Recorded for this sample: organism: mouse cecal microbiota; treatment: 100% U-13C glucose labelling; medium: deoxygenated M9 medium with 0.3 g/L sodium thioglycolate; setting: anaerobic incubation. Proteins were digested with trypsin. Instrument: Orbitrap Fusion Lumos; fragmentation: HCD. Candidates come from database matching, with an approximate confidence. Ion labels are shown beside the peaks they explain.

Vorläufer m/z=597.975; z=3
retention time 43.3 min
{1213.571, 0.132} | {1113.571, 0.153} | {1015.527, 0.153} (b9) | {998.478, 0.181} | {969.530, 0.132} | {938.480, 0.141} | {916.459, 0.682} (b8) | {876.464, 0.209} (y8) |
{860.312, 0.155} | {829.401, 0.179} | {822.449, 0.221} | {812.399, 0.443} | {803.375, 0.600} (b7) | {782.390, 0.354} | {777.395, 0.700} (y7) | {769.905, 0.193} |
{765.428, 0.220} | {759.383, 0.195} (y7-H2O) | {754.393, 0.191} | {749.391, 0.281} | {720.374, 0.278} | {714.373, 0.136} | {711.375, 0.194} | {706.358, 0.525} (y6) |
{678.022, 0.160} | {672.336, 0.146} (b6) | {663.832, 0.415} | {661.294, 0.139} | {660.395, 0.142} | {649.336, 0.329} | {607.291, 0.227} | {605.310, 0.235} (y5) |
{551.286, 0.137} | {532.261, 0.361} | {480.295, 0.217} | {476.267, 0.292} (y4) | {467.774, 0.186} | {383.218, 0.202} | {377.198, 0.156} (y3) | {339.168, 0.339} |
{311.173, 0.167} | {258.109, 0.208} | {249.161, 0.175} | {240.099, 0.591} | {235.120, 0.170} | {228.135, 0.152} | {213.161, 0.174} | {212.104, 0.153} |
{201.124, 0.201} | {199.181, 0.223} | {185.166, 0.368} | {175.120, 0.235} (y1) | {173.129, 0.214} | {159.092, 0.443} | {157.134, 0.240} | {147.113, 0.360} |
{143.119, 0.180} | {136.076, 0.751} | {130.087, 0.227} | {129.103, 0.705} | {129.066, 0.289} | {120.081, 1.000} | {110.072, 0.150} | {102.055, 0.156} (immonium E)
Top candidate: VREETGMLVATEVAMR
Probability correct: 99%
Mods: none; Calculated monoisotopic mass: 1790.9019 Da; Matched intensity: 24%; Cleavages seen: 9 of 15
Likely interfering peptide: EKGC(cam)AVFTPSSIGSFGPSTPHVK, charge 4, m/z 598.30; its peaks: 147.11 = y1, 480.30 = y4, 765.43 = y7, 822.45 = y8, 1113.57 = y11